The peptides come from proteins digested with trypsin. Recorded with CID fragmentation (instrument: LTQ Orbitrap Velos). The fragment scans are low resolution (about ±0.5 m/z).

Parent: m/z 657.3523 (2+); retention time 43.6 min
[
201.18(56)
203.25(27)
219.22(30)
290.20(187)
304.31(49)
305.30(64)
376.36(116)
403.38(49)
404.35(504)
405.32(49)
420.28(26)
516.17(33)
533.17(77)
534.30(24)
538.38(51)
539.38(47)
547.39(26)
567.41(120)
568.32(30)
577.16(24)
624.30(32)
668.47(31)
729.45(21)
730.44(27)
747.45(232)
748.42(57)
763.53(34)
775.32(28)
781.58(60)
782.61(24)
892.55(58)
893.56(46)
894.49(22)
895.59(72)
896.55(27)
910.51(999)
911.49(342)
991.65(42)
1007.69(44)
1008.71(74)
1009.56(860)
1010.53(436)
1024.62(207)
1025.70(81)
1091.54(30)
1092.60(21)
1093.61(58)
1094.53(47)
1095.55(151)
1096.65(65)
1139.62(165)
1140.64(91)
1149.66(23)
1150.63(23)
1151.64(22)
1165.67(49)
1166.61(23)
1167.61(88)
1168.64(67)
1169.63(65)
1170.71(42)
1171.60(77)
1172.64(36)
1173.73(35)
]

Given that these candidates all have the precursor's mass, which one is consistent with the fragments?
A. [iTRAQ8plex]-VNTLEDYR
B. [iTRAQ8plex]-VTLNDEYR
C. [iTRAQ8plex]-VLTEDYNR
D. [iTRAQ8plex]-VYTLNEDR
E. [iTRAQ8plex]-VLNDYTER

Best fit: D

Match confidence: firm
Labelled peaks: 290.20 is y2 | 747.45 is y6 | 910.51 is y7 | 404.35 is b1 | 567.41 is b2 | 668.47 is b3 | 781.58 is b4 | 895.59 is b5 | 1024.62 is b6 | 1139.62 is b7 | 516.17 is y4-NH3 | 729.45 is y6-H2O | 730.44 is y6-NH3 | 892.55 is y7-H2O | 763.53 is b4-H2O | 1007.69 is b6-NH3 | 376.36 is a1 | 405.32 is b1 isotope | 568.32 is b2 isotope | 748.42 is y6 isotope | 782.61 is b4 isotope | 896.55 is b5 isotope | 911.49 is y7 isotope | 1025.70 is b6 isotope | 1140.64 is b7 isotope